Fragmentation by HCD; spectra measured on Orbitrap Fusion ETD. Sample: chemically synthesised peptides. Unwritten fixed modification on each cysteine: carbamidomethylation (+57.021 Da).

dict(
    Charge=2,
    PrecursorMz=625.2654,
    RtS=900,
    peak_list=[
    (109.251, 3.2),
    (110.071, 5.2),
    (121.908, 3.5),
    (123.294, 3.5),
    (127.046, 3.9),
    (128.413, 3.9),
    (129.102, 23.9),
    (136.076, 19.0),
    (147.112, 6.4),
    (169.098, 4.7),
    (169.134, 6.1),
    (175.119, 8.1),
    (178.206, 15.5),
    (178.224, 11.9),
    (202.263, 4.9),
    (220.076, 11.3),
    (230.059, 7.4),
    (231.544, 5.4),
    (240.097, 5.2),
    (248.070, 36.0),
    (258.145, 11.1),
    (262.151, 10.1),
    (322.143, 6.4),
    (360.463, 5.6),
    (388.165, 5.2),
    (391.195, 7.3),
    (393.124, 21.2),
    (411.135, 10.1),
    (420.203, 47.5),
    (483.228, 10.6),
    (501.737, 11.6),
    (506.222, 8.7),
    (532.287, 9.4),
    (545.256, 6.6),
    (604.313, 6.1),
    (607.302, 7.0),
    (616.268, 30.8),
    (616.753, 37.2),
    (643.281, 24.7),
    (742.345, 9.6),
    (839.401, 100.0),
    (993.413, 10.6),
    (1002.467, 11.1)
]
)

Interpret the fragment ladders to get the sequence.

The precursor ion (m/z 625.2654, charge 2+) has a neutral mass of 1248.516 Da.

y series, read from the C-terminus, beginning at water plus a proton (19.018):
y1 175.119: +156.101 = R
y2 262.151: +87.032 = S
y3 391.195: +129.044 = E
y4 506.222: +115.027 = D
y5 643.281: +137.059 = H
y6 742.345: +99.064 = V
y7 839.401: +97.056 = P
y8 1002.467: +163.066 = Y
Intact peptide (MH+) less the final y ion: 247.06 = tentatively C(+57.02) + S, order unknown

Take a proton (1.007) as the start and read the b series from the N-terminus:
b2 248.070: +247.063 = tentatively C(+57.02) + S, order unknown
b3 411.135: +163.065 = Y

These singly charged ions give only part of the sequence: <247.063>YPVHDESR.

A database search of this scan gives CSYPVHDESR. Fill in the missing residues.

The gap of 247.063 is C[Carbamidomethyl]S, calculated 247.063.
Calculated mass 1248.519 Da; observed 1248.516 Da.

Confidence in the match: almost certain
Fragment ions:
ion	m/z
imm H	110.07
imm Y	136.08
y1	175.12
a2	220.08
b2-H2O	230.06
b2	248.07
y2	262.15
y5++	322.14
y3	391.20
b3-H2O	393.12
b3	411.14
y7++	420.20
y8++	501.74
y4	506.22
y9++	545.26
precursor-H2O++	616.27
precursor-NH3++	616.75
y5	643.28
y6	742.35
y7	839.40
y8	1002.47